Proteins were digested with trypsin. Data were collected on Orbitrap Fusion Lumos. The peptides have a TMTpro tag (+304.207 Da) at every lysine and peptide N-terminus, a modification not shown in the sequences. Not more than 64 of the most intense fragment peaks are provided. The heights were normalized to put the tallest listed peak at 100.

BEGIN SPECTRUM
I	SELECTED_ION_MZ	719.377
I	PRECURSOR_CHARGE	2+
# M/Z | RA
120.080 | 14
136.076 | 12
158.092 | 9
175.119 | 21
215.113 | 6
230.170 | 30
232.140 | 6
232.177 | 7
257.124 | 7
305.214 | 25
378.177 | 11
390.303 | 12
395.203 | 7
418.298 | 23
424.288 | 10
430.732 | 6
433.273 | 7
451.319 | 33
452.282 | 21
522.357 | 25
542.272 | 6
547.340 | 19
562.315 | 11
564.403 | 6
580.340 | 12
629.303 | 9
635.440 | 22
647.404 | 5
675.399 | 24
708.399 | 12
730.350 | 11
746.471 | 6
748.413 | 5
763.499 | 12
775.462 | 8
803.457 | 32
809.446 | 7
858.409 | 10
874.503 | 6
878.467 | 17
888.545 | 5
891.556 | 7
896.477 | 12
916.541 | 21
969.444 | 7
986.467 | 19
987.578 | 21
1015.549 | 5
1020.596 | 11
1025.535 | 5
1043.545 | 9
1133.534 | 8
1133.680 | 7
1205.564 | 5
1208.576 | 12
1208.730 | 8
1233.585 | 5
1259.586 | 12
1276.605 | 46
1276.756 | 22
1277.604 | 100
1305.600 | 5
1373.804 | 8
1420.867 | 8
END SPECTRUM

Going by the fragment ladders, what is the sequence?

The precursor appears at m/z 719.377 with charge 2+; its neutral mass is 1436.739 Da.

From a start of water plus a proton (19.018), the y ions read from the C-terminal end:
y1 175.119: +156.101 = R
y2 232.140: +57.021 = G
y3 395.203: +163.063 = Y
y4 542.272: +147.069 = F
y5 629.303: +87.031 = S
y6 730.350: +101.047 = T
y7 858.409: +128.059 = Q
y8 986.467: +128.058 = Q
From the final y ion to the full peptide (MH+): 451.28 = F with the terminal +304.21

The b ladder begins at 1.007 (a proton) and is read from the N-terminus:
b1 452.282: +451.275 = F with the terminal +304.21
b2 580.340: +128.058 = Q
b3 708.399: +128.059 = Q
b4 809.446: +101.047 = T
b5 896.477: +87.031 = S
b6 1043.545: +147.068 = F
Remaining mass between the last b ion and MH+ - H2O: 376.19 = a gap of unknown composition

Peptide: FQQTSFYGR | calculated mass: 1436.737 Da.

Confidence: 0.99
Explained peaks: 305.214 = intact tag | 452.282 = b1 | 175.119 = y1 | 986.467 = y8 | 878.467 = b5-H2O | 120.080 = imm. F | 580.340 = b2 | 136.076 = imm. Y | 896.477 = b5 | 708.399 = b3 | 730.350 = y6 | 378.177 = y3-NH3 | 424.288 = a1 | 858.409 = y7 | 629.303 = y5 | 158.092 = y1-NH3 | 1043.545 = b6 | 395.203 = y3 | 809.446 = b4 | 969.444 = y8-NH3 | 542.272 = y4 | 215.113 = y2-NH3 | 232.140 = y2 | 1025.535 = b6-H2O | 1015.549 = a6